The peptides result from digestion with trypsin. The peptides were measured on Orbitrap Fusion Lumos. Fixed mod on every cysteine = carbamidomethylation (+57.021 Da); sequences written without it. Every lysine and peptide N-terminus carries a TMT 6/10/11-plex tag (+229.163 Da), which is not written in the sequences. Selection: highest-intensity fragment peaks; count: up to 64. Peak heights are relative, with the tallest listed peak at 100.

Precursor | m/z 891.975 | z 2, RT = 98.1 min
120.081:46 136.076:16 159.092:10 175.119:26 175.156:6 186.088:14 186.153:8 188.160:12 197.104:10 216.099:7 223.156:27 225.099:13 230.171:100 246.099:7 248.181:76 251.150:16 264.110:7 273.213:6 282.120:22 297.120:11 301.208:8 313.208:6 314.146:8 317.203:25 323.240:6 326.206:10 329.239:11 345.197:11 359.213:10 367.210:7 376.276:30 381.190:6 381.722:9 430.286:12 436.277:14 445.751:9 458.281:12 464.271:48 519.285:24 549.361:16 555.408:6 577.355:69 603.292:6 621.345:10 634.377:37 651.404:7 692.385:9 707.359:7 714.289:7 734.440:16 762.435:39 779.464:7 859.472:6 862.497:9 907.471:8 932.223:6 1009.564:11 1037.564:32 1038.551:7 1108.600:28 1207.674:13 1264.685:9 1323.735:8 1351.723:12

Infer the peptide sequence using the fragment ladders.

Given a precursor m/z of 891.975 and a charge of 2+, the neutral mass equals 1781.935 Da.

b ions in order from the N-terminus, measured from a proton (1.007):
b1 317.203: +316.196 = S with the terminal +229.16
b2 464.271: +147.068 = F
b3 577.355: +113.084 = L/I
b4 634.377: +57.022 = G
b5 762.435: +128.058 = Q
b7 1037.564: +275.129 = a gap that could be F + Q
b8 1108.600: +71.036 = A
b9 1207.674: +99.074 = V
b10 1264.685: +57.011 = G
b11 1351.723: +87.038 = S
Final b -> MH+ less water: 413.21 = a stretch that the mass alone does not identify

These steps get as far as SFLGQ<275.129>AVGS<413.21>, leaving the gaps open. Each L may be isoleucine.

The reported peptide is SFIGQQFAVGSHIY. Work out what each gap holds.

QF weighs 275.127, for the gap of 275.129.
HIY weighs 413.206, for the gap of 413.21.
Its calculated mass is 1781.930 Da, and the precursor gives 1781.935.

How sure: 99%
Peak identities: b1 = 317.203 | b2 = 464.271 | b3 = 577.355 | b4 = 634.377 | b5 = 762.435 | b7 = 1037.564 | b8 = 1108.600 | b9 = 1207.674 | b10 = 1264.685 | b11 = 1351.723 | a2 = 436.277 | a3 = 549.361 | a5 = 734.440 | a7 = 1009.564 | a11 = 1323.735 | internal GSH-18 = 264.110 | internal GSH = 282.120 | internal GQQ = 314.146 | internal VGSH = 381.190 | imm. F = 120.081 | imm. Y = 136.076 | tag ion = 230.171